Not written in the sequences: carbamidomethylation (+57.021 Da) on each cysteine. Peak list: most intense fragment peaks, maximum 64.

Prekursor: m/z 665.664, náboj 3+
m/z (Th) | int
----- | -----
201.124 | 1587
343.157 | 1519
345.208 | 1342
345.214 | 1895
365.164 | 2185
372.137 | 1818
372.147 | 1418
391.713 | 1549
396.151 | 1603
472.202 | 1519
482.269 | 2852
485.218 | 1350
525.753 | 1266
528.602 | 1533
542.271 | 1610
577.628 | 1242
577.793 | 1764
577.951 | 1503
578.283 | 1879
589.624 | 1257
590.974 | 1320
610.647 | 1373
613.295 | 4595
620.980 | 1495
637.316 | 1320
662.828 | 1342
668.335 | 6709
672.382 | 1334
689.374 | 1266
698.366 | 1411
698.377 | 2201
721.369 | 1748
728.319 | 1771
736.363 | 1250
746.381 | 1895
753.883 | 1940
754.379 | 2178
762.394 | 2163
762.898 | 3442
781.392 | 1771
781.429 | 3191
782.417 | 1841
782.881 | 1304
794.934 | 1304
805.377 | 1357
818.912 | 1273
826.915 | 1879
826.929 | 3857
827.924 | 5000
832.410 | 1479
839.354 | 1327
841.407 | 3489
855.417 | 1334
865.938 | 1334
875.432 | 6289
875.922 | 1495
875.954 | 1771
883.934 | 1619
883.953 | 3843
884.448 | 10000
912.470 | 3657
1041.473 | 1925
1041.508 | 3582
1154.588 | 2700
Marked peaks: 668.335 -> y6, 875.432 -> y15-NH3++, 912.470 -> y8, 1041.508 -> y9, 841.407 -> b7, 762.898 -> y13++ 13C, 781.429 -> y7, 482.269 -> y4, 1154.588 -> y10, 754.379 -> y13-NH3++ 13C, 762.394 -> y13++, 753.883 -> y13-NH3++, 345.214 -> y3, 826.915 -> y14++, 728.319 -> b6, 577.793 -> y10++, 883.934 -> y15++, 201.124 -> a2, 343.157 -> b3, 472.202 -> b4, 372.147 -> internal-NEQ, 698.366 -> y12++, 689.374 -> y12-H2O++, 589.624 -> y15+++
Peptide: DLNEQQILEMIADHPTK, very high, 99%
Calculated monoisotopic mass: 1993.9779 Da
Backbone bonds with an ion: 12 of 16
From protein: ATP-NAD kinase (NEF87_003580, A0ABY6HUV0)
Protein's organism: Candidatus Lokiarchaeum
Neutral mass: 1993.970 Da
Order taken from the database: D1-L2, A12-D13, P15-K17

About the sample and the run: Species of origin: Candidatus Lokiarchaeum ossiferum. The sample: material: formaldehyde-crosslinked cell lysate; treatment: IgG beads (control); extract: immunoprecipitation, on-bead digest. Digestion: trypsin. What were the spectra measured on? timsTOF HT.